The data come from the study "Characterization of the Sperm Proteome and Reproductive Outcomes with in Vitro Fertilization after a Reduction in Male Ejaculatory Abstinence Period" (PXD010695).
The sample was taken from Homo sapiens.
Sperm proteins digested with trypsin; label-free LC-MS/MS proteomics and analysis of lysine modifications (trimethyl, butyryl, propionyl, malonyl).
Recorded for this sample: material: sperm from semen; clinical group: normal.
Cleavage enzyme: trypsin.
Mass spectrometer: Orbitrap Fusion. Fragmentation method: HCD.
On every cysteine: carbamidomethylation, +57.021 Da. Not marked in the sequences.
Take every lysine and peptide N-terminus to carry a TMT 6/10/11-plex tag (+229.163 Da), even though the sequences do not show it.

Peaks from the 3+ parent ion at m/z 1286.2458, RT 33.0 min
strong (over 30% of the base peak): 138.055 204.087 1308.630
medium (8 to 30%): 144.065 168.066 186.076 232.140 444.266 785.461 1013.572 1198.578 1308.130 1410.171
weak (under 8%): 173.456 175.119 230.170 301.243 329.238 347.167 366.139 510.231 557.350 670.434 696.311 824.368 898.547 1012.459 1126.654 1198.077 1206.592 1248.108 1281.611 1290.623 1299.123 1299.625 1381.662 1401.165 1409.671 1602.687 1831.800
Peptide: unidentified